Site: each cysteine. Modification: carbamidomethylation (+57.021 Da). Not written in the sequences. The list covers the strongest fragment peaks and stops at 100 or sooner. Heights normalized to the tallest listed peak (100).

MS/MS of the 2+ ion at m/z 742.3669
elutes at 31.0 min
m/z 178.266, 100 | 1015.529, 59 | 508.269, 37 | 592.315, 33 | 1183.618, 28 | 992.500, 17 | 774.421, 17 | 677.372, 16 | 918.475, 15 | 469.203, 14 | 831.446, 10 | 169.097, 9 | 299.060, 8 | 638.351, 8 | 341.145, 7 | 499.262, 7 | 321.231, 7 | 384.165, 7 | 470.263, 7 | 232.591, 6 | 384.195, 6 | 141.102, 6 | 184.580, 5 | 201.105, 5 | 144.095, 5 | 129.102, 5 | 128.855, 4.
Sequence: GDGAPAPSGPPPPGPGR (probable)
PTMs: none
Chemical formula: C64H98N20O21
Precursor mass error: -1.5 ppm
Precursor neutral mass: 1482.719 Da
Order not fixed by the main ion series: G1-A4, P5-A6, P11-R17
Fragment ions: 1015.53 (y11), 508.27 (y11 2+), 592.32 (y13 2+), 1183.62 (y13), 774.42 (y8), 677.37 (y7), 918.48 (y10), 469.20 (b6), 831.45 (y9), 169.10 (AP internal), 341.15 (DGAP internal), 499.26 (y11-H2O 2+), 141.10 (AP-CO internal)

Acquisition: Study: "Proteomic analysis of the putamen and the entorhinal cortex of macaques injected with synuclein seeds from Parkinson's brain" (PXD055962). The sample: organism: Papio (baboon). Protein digestion was performed with trypsin. Acquired on Orbitrap Fusion Lumos with HCD.